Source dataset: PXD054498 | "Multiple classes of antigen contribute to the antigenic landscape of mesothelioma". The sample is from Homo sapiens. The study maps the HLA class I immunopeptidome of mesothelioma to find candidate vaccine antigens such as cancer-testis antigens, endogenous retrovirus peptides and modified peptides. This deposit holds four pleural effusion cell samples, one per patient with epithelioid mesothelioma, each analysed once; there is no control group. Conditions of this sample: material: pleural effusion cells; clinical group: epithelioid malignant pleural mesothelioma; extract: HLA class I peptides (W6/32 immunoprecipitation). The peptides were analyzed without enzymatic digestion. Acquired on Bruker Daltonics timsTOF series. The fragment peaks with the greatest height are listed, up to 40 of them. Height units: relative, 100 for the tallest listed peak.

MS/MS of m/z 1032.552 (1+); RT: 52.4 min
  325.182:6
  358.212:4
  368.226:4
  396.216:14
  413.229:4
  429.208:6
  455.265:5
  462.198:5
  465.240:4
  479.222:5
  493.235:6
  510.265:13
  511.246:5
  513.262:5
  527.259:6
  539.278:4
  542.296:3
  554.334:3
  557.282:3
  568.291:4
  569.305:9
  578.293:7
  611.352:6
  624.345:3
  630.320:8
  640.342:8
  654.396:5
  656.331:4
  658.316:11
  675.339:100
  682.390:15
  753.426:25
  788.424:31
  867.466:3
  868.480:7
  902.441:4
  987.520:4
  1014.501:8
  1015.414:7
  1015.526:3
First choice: MILPVGAANF, almost certain, 99%
Formula: C48H77N11O12S | Bond coverage: 8 of 9 | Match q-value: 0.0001 | Organism: Homo sapiens | Measured neutral mass: 1031.545 Da
Peak identities:
y5	479.22
y6	578.29
y7	675.34
y8	788.42
b3	358.21
b4	455.27
b5	554.33
b6	611.35
b7	682.39
b8	753.43
b9	867.47
y5-NH3	462.20
y7-NH3	658.32
a7	654.40
parent-NH3	1015.53
int(PVGA)	325.18
int(PVGAA)	396.22
int(PVGAAN)	510.27